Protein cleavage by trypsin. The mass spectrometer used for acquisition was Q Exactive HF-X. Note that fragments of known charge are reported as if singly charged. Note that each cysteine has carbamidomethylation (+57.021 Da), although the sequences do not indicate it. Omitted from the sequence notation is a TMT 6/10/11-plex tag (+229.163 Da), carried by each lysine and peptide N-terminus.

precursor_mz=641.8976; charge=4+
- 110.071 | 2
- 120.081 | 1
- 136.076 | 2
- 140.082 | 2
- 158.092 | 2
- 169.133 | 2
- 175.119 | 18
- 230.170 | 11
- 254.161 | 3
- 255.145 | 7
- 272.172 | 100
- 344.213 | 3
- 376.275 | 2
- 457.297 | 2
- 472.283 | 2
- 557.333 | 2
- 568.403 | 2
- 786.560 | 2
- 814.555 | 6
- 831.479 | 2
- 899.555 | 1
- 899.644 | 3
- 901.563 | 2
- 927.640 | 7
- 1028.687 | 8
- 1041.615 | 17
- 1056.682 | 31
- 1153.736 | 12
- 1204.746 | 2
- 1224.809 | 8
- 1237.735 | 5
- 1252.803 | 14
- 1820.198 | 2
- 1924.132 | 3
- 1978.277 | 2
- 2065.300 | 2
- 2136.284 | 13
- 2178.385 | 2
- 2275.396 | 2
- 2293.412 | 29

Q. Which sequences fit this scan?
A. NIKLEPVPLKGTSLDPR, very strong

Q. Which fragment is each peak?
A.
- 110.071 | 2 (unknown)
- 120.081 | 1 (unknown)
- 136.076 | 2 (unknown)
- 140.082 | 2 (unknown)
- 158.092 | 2 (y1-NH3)
- 169.133 | 2 (unknown)
- 175.119 | 18 (y1)
- 230.170 | 11 (cleaved tag)
- 254.161 | 3 (y2-H2O)
- 255.145 | 7 (y2-NH3)
- 272.172 | 100 (y2)
- 344.213 | 3 (b1)
- 376.275 | 2 (unknown)
- 457.297 | 2 (b2)
- 472.283 | 2 (unknown)
- 557.333 | 2 (unknown)
- 568.403 | 2 (internal PLK)
- 786.560 | 2 (a3)
- 814.555 | 6 (b3)
- 831.479 | 2 (unknown)
- 899.555 | 1 (unknown)
- 899.644 | 3 (a4)
- 901.563 | 2 (unknown)
- 927.640 | 7 (b4)
- 1028.687 | 8 (a5)
- 1041.615 | 17 (unknown)
- 1056.682 | 31 (b5)
- 1153.736 | 12 (b6)
- 1204.746 | 2 (unknown)
- 1224.809 | 8 (a7)
- 1237.735 | 5 (unknown)
- 1252.803 | 14 (b7)
- 1820.198 | 2 (b10)
- 1924.132 | 3 (unknown)
- 1978.277 | 2 (b12)
- 2065.300 | 2 (b13)
- 2136.284 | 13 (unknown)
- 2178.385 | 2 (b14)
- 2275.396 | 2 (b15-H2O)
- 2293.412 | 29 (b15)

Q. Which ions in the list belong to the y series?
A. y1 and y2.

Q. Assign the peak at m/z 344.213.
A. m/z 344.213 is assigned as b1, that is, the first residue (N), charge 1+.

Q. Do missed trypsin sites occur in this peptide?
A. 2, C-terminal to K3 and K10.

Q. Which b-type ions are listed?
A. b1, b2, b3, b4, b5, b6, b7, b10, b12, b13, b14 and b15.